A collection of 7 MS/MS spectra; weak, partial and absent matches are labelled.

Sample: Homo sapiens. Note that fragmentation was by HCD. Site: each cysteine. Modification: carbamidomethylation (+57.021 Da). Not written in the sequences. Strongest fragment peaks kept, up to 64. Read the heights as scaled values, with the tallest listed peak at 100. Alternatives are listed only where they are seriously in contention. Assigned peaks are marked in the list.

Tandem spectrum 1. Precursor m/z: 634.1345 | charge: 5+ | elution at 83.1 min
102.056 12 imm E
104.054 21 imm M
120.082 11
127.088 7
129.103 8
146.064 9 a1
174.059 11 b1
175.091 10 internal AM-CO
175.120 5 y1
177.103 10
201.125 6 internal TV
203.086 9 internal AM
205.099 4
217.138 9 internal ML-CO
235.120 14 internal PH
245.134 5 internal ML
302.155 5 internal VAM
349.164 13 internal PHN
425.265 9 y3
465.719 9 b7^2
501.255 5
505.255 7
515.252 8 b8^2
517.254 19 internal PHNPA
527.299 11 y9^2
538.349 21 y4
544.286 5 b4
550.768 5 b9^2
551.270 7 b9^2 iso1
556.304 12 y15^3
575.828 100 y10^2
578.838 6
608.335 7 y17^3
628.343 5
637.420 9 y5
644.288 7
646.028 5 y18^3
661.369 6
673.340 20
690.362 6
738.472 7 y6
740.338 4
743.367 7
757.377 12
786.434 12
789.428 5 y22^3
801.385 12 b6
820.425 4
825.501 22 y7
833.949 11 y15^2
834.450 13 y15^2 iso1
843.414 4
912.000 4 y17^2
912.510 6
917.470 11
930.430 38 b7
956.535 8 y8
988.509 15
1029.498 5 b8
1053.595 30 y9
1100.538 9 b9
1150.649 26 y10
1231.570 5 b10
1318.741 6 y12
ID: [Acetyl]-MLKEEQEVAMLGVPHNPAPPMSTVIHIR (0.99)
PTMs: acetylation on the N-terminus; Molecular formula: C139H228N38O40S3; Bond coverage: 19 of 27

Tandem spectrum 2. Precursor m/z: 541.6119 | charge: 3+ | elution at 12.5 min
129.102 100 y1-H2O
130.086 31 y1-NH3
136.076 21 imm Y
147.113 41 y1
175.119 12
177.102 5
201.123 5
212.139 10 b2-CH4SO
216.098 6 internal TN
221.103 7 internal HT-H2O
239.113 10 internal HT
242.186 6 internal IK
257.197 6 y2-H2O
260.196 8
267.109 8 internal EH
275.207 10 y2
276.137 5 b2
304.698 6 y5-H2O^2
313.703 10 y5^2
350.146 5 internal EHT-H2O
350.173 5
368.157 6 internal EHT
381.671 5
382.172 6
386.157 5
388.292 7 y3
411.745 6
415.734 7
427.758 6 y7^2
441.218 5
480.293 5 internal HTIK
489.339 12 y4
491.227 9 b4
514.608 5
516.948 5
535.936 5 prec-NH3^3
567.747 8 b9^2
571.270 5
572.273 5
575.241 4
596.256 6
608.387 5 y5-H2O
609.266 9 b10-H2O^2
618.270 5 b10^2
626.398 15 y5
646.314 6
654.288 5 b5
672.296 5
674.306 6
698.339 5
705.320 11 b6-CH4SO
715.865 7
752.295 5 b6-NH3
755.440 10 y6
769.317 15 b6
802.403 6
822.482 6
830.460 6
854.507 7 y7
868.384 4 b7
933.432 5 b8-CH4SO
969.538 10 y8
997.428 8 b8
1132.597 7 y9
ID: KM[Oxidation]TNYDVEHTIKK (0.99)
PTMs: oxidation on M2; Molecular formula: C70H115N19O23S; Bond coverage: 10 of 12

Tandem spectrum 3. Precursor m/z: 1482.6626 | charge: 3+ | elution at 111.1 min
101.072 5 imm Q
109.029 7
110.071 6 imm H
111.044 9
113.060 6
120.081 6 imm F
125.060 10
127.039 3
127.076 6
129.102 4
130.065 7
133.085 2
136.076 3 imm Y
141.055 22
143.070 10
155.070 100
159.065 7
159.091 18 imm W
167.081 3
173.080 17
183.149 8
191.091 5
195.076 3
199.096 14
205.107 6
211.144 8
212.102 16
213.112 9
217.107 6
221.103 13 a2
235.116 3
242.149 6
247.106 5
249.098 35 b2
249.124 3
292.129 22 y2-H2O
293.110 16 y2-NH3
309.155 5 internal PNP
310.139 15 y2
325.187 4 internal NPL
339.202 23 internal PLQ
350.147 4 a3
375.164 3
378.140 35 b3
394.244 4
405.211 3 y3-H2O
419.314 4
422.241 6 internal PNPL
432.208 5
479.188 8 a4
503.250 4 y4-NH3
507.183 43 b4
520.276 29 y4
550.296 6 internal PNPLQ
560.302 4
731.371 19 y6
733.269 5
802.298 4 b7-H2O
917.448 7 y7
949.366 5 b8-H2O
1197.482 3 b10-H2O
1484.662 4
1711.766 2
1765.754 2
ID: [Gln->pyro-Glu]-QHEEPESFFTWFTDHSDAGADELGEVIKDDIWPNPLQY (0.60); or anything else (0.40)

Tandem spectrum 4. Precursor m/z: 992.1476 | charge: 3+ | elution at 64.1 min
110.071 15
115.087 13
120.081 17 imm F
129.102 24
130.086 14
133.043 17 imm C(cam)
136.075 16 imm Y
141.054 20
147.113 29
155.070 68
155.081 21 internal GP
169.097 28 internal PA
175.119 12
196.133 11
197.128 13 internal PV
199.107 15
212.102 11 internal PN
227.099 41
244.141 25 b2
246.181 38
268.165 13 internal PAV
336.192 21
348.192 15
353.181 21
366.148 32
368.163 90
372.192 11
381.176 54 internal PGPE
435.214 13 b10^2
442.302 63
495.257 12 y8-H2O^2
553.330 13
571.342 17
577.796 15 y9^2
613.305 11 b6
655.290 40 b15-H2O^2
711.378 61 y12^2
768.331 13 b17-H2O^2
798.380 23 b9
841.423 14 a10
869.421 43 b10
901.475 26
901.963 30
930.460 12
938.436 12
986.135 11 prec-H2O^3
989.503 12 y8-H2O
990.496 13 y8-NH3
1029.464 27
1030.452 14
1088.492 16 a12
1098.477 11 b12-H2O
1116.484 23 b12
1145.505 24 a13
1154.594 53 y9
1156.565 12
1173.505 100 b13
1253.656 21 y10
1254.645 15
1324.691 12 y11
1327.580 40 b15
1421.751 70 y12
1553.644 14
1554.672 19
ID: SRPNASGGAACSGPGPEPAVFCEPVVKLY (0.90)
PTMs: only the fixed ones; Molecular formula: C129H200N36O41S2; Bond coverage: 11 of 28

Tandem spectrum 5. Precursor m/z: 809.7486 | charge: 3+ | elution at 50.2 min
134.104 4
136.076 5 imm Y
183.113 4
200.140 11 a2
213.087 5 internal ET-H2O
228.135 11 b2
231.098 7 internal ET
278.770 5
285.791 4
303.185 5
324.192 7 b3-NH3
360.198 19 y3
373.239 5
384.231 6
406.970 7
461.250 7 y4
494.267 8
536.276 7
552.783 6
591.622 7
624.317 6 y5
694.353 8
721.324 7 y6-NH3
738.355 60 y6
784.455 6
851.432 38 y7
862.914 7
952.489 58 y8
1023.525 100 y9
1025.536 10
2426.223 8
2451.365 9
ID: QVLETYGLTEGNVATINYTGQR (0.90)
PTMs: none; Molecular formula: C105H167N29O37; Bond coverage: 8 of 21

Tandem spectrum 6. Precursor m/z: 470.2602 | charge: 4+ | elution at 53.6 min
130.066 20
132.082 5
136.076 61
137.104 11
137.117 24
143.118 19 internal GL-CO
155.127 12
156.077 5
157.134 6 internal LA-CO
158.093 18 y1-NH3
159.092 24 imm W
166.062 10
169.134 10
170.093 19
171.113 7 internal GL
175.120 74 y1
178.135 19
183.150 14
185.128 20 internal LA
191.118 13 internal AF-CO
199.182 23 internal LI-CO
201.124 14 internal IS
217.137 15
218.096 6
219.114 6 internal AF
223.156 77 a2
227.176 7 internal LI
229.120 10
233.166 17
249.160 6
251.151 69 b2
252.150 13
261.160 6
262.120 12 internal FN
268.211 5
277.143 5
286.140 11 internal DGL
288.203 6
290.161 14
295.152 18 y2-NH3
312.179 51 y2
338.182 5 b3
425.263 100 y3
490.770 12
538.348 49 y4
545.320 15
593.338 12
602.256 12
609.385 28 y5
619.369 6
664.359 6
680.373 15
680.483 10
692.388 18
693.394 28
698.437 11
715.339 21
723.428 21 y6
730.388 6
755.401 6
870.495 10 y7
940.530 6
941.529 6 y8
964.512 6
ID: HISWKDGLAFNALIHR (0.99)
PTMs: none; Molecular formula: C87H132N26O21; Bond coverage: 10 of 15

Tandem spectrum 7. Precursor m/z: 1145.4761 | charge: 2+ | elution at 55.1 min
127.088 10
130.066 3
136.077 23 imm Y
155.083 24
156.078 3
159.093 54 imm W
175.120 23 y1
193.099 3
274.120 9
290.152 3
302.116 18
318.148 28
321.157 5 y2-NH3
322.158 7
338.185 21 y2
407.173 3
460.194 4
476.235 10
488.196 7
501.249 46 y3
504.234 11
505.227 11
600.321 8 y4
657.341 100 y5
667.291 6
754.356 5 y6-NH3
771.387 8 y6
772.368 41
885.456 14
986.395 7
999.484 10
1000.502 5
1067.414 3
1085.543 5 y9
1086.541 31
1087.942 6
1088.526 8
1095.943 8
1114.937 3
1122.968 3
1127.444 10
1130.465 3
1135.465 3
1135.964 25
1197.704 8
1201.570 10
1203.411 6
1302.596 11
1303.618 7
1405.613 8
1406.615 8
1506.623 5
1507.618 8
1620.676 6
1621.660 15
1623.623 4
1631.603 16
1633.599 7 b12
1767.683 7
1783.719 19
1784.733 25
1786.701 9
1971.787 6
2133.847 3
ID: [Acetyl]-YWYNCCTDSNLNGVYYR (0.99)
PTMs: acetylation on the N-terminus; Molecular formula: C101H136N26O32S2; Bond coverage: 7 of 16